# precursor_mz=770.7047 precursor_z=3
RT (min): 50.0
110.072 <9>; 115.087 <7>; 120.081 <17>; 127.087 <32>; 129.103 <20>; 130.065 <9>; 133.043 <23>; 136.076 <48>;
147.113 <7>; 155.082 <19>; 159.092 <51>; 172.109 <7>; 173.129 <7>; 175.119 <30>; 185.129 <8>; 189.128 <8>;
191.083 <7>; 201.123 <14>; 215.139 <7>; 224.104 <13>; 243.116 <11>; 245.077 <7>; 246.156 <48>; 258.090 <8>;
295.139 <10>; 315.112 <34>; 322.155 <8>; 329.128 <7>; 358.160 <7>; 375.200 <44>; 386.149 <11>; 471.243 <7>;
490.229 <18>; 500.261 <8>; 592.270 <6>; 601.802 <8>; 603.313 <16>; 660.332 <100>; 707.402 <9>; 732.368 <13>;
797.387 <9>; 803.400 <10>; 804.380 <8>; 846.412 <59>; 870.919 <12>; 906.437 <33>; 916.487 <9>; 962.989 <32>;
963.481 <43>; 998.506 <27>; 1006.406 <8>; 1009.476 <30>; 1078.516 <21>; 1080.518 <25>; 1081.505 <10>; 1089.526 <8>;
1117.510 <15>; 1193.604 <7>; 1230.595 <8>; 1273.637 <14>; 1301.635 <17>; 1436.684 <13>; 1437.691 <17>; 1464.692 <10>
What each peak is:
175.119: y1
246.156: y2
375.200: y3
490.229: y4
603.313: y5
660.332: y6
846.412: y7
1009.476: y8
1080.518: y9
1193.604: y10
797.387: y13 2+
870.919: y14 2+
906.437: y15 2+
962.989: y16 2+
998.506: y17 2+
1078.516: y18 2+
155.082: b2
315.112: b3
386.149: b4
1117.510: b10
1230.595: b11
1301.635: b12
1464.692: b13
322.155: y6-NH3 2+
127.087: a2
1273.637: a12
185.129: int AL
245.077: int DE
258.090: int PC[+57.0215]
329.128: int PC[+57.0215]A
358.160: int DEL
120.081: Imm-F
133.043: Imm-C(cam)
136.076: Imm-Y
159.092: Imm-W
What it could be:
1. GPC[+57.0215]ALAFRDELAYWGIDEAR: high, 99%
PTMs: carbamidomethylation on C3 | Formula: C103H152N28O31S | Matched intensity: 73% | Backbone bonds with an ion: 16 of 19 | Observed mass: 2309.092 Da | Residues the ladder does not order: G1-P2, R8-E10

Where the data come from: Fragmentation = HCD. Source: synthetic peptides.